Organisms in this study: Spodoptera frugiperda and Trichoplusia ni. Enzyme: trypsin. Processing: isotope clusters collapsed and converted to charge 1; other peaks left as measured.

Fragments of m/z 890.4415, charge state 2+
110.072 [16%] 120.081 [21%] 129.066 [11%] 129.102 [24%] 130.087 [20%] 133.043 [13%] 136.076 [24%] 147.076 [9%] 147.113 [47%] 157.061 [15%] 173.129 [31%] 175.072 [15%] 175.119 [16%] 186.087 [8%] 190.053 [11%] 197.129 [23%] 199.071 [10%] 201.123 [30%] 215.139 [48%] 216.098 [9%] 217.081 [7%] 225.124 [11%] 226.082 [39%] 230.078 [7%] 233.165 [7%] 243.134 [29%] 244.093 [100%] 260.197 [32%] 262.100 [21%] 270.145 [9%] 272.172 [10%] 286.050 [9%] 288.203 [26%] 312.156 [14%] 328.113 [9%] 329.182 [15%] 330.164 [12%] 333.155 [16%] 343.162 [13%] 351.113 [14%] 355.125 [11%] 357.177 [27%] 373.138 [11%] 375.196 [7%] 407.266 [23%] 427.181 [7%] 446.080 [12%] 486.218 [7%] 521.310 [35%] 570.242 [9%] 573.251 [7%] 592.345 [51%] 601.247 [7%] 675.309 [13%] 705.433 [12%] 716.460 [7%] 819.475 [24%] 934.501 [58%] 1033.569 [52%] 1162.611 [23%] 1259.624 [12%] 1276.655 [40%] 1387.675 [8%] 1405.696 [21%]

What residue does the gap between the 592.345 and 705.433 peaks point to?
The spacing comes out at 113.088. That corresponds to leucine or isoleucine (L/I), residue mass 113.084.

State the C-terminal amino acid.
Lysine (K).

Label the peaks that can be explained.
y(1)+: 147.113
y(2)+: 260.197
y(3)+: 407.266
y(4)+: 521.310
y(5)+: 592.345
y(6)+: 705.433
y(7)+: 819.475
y(8)+: 934.501
y(9)+: 1033.569
y(10)+: 1162.611
y(11)+: 1276.655
y(12)+: 1405.696
b(2)+: 175.072
y(1)-H2O+: 129.102
y(1)-NH3+: 130.087
y(11)-NH3+: 1259.624
y(12)-H2O+: 1387.675
b(2)-H2O+: 157.061
b(3)-H2O+: 244.093
b(4)-H2O+: 357.177
b(5)-H2O+: 486.218
b(6)-NH3+: 601.247
a(2)+: 147.076
int SL-CO: 173.129
int AN: 186.087
int SL: 201.123
int LE-CO: 215.139
int LE-H2O: 225.124
int N(+0.98)N: 230.078
int LE: 243.134
int SLE-H2O: 312.156
int SLE: 330.164
int ANF: 333.155
int NEV: 343.162
int ENE-H2O: 355.125
int ENE: 373.138
immonium F: 120.081

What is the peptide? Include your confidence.
SSSLENEVN(+0.98)NIANFIK 95%